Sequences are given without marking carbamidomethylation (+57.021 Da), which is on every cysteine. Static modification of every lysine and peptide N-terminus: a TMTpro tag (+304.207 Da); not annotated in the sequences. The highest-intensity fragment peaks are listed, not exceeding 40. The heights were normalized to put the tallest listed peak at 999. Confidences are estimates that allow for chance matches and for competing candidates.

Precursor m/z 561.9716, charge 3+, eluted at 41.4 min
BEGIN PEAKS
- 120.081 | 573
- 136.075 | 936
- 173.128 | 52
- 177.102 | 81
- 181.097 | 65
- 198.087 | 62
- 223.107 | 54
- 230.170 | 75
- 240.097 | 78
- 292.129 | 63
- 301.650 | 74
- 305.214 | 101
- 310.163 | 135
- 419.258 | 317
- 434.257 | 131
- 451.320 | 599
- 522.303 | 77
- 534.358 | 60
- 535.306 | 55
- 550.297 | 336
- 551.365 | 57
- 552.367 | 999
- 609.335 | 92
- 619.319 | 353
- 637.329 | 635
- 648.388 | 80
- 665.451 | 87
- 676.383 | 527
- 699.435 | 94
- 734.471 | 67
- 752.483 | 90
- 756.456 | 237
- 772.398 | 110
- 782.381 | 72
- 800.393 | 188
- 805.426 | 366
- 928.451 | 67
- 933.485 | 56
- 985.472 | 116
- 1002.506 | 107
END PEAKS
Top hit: NMSYQGFTK, probability 99%
PTMs: only the fixed ones; Calculated monoisotopic mass: 1682.8947 Da; Precursor error: -1.0 ppm; Matched intensity: 72%; Backbone bonds with an ion: 8 of 8; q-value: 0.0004; Source protein: Leucine--tRNA ligase, cytoplasmic (LARS1, Q9P2J5); Protein's organism: Homo sapiens; Stretches of unproven order: none
Ion assignments:
- 451.320: y(1)+
- 552.367: y(2)+
- 699.435: y(3)+
- 756.456: y(4)+
- 419.258: b(1)+
- 550.297: b(2)+
- 637.329: b(3)+
- 800.393: b(4)+
- 928.451: b(5)+
- 985.472: b(6)+
- 534.358: y(2)-H2O+
- 619.319: b(3)-H2O+
- 782.381: b(4)-H2O+
- 522.303: a(2)+
- 609.335: a(3)+
- 772.398: a(4)+
- 292.129: YQ internal
- 120.081: Imm-F
- 136.075: Imm-Y
- 305.214: cleaved tag

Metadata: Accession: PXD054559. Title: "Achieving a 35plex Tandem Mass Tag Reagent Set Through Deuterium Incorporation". Sampled organism(s): Homo sapiens. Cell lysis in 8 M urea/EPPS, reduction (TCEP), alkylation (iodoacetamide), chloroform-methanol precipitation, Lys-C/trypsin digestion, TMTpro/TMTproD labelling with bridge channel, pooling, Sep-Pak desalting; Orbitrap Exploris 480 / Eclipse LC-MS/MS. Sample conditions: material: cells. Peptides were produced with trypsin as the protease. The fragments were produced by HCD.